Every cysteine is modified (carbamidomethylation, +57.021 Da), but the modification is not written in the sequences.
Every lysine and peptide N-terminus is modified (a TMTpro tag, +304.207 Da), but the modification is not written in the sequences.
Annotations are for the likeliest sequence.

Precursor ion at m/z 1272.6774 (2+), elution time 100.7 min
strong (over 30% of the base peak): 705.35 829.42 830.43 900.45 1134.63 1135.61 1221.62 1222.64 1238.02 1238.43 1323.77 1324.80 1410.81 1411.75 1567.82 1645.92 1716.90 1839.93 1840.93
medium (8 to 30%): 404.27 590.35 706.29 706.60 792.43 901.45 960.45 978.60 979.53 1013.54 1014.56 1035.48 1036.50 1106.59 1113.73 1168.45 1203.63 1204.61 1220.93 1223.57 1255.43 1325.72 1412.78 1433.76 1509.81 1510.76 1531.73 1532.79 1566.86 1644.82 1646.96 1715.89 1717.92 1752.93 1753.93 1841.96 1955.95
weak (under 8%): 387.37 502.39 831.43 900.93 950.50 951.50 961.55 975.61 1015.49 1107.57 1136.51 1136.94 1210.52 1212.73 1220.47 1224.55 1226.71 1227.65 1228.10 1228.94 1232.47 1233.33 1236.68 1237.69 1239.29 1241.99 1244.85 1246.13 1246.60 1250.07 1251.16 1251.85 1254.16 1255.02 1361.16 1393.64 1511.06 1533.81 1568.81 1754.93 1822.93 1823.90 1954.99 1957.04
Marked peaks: y3 +VLR = 387.37; y4 +D = 502.39; y7 +PTE = 829.42; y8 +A = 900.45; y9 +L = 1013.54; y11 +NV = 1226.71; y12 +P = 1323.77; y13 +S = 1410.81; y14 +V = 1509.81; y15 +G = 1566.86; y16 +W = 1752.93; y17 +S = 1839.93; y18 +D = 1954.99; b1 +V = 404.27; b2 +W = 590.35; b3 +D = 705.35; b4 +S = 792.43; b5 +W = 978.60; b6 +G = 1035.48; b7 +V = 1134.63; b8 +S = 1221.62; b11 +PNV = 1531.73; b12 +L = 1644.82; b13 +A = 1715.89; y13-NH3 = 1393.64; y17-NH3 = 1822.93; b5-H2O = 960.45; b8-H2O = 1203.63; a5 = 950.50; a7 = 1106.59; b3 13C = 706.29; y7 13C = 830.43; b5-H2O 13C = 961.55; y9 13C = 1014.56; b8-H2O 13C = 1204.61; b8 13C = 1222.64; y11 13C = 1227.65; y14 13C = 1510.76; y17-NH3 13C = 1823.90
Sequence: VWDSWGVSPNVLAPTEDVLR
Probability: 99%
Formula: C110[13C]7H179N27[15N]2O34 | Mass error: +2.3 ppm | Bond coverage: 14 of 19 | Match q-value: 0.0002 | Protein: beta-N-acetylhexosaminidase (KY5_3101c, A0A291Q8U4) | Taxon: Streptomyces formicae | Measured neutral mass: 2543.340 Da

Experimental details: The sample was obtained from Streptomyces formicae. Recorded for this sample: material: whole-cell biomass; medium: SFM agar; time: 5 days growth. Proteins were digested with trypsin. The measurements used Orbitrap Eclipse as the mass spectrometer and CID for fragmentation. Fragments were measured at unit resolution, so match them within 0.5 m/z.